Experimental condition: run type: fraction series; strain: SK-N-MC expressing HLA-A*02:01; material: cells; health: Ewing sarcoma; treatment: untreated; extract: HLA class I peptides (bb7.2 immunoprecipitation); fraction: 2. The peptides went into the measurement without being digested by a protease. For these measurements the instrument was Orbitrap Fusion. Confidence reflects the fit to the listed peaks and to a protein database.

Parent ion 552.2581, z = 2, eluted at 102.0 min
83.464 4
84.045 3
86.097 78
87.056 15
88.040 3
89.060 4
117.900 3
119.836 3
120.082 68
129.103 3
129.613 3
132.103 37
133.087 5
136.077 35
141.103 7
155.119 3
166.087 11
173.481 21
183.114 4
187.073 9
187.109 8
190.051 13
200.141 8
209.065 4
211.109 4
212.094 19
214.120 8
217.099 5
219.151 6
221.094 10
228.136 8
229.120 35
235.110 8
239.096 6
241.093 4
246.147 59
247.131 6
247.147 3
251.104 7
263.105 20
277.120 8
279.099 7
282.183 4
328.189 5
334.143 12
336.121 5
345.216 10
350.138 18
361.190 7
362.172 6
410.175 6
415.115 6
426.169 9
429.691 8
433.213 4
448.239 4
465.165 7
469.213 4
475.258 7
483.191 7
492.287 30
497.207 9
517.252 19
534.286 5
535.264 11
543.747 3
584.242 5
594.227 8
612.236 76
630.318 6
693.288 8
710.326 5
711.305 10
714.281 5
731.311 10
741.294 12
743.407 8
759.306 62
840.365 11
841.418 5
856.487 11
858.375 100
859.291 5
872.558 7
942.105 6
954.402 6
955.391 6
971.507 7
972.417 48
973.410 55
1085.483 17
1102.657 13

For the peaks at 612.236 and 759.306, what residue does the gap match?
The spacing of 147.070 matches phenylalanine (F), whose residue mass is 147.068.

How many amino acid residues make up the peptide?
Peptide length = 9 residues.

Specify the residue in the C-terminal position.
Leucine or isoleucine, L/I.

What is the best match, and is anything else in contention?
{"FDYGEFVNL": 0.99}

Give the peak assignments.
{"84.05": "immonium E-H2O", "86.10": "immonium L/I", "87.06": "immonium N", "88.04": "immonium D", "120.08": "immonium F", "132.10": "y1", "136.08": "immonium Y", "187.07": "int. GE", "214.12": "int. VN", "219.15": "int. FV-CO", "221.09": "int. YG", "228.14": "y2-H2O", "229.12": "y2-NH3", "235.11": "a2", "246.15": "y2", "247.15": "int. FV", "251.10": "int. DY-CO", "263.11": "b2", "277.12": "int. EF", "279.10": "int. DY", "328.19": "y3-NH3", "334.14": "int. GEF", "336.12": "int. DYG", "345.22": "y3", "350.14": "int. YGE", "361.19": "int. FVN", "426.17": "b3", "433.21": "int. GEFV", "465.17": "int. DYGE", "475.26": "y4-NH3", "483.19": "b4", "492.29": "y4", "497.21": "int. YGEF", "543.75": "precursor-NH3^2+", "584.24": "a5", "594.23": "b5-H2O", "612.24": "b5", "731.31": "a6", "741.29": "b6-H2O", "759.31": "b6", "840.37": "b7-H2O", "841.42": "y7", "858.38": "b7", "954.40": "b8-H2O", "955.39": "b8-NH3", "972.42": "b8"}

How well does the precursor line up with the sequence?
Since the calculated m/z is 552.2558, the error works out to +4.1 ppm.

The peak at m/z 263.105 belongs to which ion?
You are looking at b2 at m/z 263.105, which corresponds to the first 2 residues (FD), charge 1+.

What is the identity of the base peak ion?
That peak, m/z 858.375, is b7: the first 7 residues (FDYGEFV), charge 1+.